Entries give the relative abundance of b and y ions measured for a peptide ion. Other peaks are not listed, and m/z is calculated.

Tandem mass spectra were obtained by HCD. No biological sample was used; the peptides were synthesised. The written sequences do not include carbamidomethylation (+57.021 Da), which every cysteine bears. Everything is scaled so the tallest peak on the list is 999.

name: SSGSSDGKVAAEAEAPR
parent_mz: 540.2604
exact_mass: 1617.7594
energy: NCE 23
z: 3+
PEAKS
175.071  303 = b2
175.119  21 = y1
232.093  20 = b3
272.148  39 = y5^2
272.172  65 = y2
319.125  72 = b4
336.669  58 = y6^2
343.209  140 = y3
372.188  85 = y7^2
403.188  22 = b9^2
406.157  16 = b5
407.706  31 = y8^2
438.707  87 = b10^2
472.251  312 = y4
474.225  86 = b11^2
521.184  22 = b6
538.746  248 = b12^2
543.289  355 = y5
549.799  99 = y11^2
574.265  127 = b13^2
607.312  137 = y12^2
638.786  40 = b14^2
650.828  332 = y13^2
672.331  156 = y6
694.344  145 = y14^2
706.300  37 = b8
722.855  999 = y15^2
743.368  122 = y7
766.371  53 = y16^2
805.369  40 = b9
814.405  48 = y8
876.406  74 = b10
947.443  60 = b11
1076.485  26 = b12
//

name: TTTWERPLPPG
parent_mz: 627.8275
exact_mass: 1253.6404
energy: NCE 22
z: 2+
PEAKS
173.092  66 = y2
203.103  117 = b2
270.145  999 = y3
304.150  18 = b3
388.190  12 = b6^2
436.717  10 = b7^2
476.256  12 = y8^2
480.282  52 = y5
490.230  16 = b4
493.259  69 = b8^2
526.780  193 = y9^2
541.785  356 = b9^2
577.304  19 = y10^2
590.311  47 = b10^2
636.383  69 = y6
765.425  131 = y7
775.373  76 = b6
872.426  18 = b7
951.505  142 = y8
985.510  834 = b8
1052.552  169 = y9
1082.563  29 = b9
//

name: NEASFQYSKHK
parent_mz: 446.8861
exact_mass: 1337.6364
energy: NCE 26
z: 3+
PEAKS
147.113  121 = y1
244.093  212 = b2
250.153  8 = y4^2
284.172  96 = y2
315.130  35 = b3
331.685  31 = y5^2
395.714  126 = y6^2
412.267  14 = y3
469.248  253 = y7^2
499.299  76 = y4
512.764  618 = y8^2
548.283  999 = y9^2
612.804  158 = y10^2
662.362  163 = y5
790.421  70 = y6
937.489  16 = y7
1024.521  9 = y8
//

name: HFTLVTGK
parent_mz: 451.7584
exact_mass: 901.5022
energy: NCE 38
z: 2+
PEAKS
147.113  642 = y1
204.134  676 = y2
285.135  999 = b2
305.182  759 = y3
386.182  354 = b3
404.250  185 = y4
499.266  332 = b4
517.334  83 = y5
598.335  127 = b5
618.382  149 = y6
699.382  27 = b6
765.451  84 = y7
//

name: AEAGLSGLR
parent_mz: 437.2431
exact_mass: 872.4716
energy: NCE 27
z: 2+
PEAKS
175.119  78 = y1
201.087  562 = b2
272.124  82 = b3
273.174  23 = y5^2
288.203  9 = y2
329.146  32 = b4
337.203  16 = y7^2
345.224  75 = y3
401.725  7 = y8^2
432.257  327 = y4
442.230  13 = b5
545.341  97 = y5
602.362  402 = y6
673.399  999 = y7
802.442  28 = y8
//

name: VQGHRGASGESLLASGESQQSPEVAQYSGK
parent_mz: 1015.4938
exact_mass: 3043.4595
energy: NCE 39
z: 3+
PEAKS
147.113  153 = y1
204.134  280 = y2
228.134  202 = b2
291.166  595 = y3
397.207  155 = b8^2
425.718  72 = b9^2
454.230  561 = y4
490.239  383 = b10^2
533.755  999 = b11^2
578.316  129 = b5
582.288  411 = y5
590.297  514 = b12^2
646.839  138 = b13^2
653.325  674 = y6
682.357  155 = b14^2
706.374  156 = b7
752.394  264 = y7
978.489  470 = y9
979.470  500 = b10
1065.521  263 = y10
1066.502  373 = b11
1179.587  355 = b12
1292.671  245 = b13
1363.708  136 = b14
//

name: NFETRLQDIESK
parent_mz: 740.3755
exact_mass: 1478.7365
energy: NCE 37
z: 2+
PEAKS
147.113  276 = y1
234.145  630 = y2
262.119  130 = b2
363.187  120 = y3
391.161  62 = b3
476.271  114 = y4
492.209  13 = b4
502.743  11 = b8^2
545.299  18 = y9^2
591.298  19 = y5
648.310  108 = b5
683.354  19 = y11^2
719.357  10 = y6
761.394  31 = b6
832.441  15 = y7
889.453  72 = b7
1004.480  999 = b8
1089.590  69 = y9
1117.564  92 = b9
1218.632  274 = y10
1246.606  223 = b10
1333.638  19 = b11
//